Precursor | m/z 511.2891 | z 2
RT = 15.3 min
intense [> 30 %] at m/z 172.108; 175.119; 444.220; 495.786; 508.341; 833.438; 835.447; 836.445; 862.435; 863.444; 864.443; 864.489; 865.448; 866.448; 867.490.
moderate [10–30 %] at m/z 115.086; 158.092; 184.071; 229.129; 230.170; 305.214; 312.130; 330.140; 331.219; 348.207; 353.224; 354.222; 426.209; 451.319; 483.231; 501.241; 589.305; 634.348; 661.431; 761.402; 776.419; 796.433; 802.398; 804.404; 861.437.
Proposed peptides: {"(+304.21)-SNQAAAR": "90%"}
Molecular formula: C35[13C]7H73N13[15N]2O14; Precursor mass error: -0.0 ppm; Bonds covered: 3 of 6; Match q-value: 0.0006; From protein: Nuclear transcription factor, X-box binding-like 1 (Nfxl1, E9Q8I7); Position in protein: 98-104
Fragment ions: 158.092 y1-NH3, 175.119 y1, 229.129 y2-NH3, 305.214 cleaved tag, 634.348 b3, 776.419 b5

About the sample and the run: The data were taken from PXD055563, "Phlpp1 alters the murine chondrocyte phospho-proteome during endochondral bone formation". Sampled organism(s): Mus musculus. Conditions of this sample: material: chondrocytes; extract: total protein (unenriched); fraction: 04. Proteins were digested with trypsin. For these measurements the instrument was Orbitrap Fusion Lumos.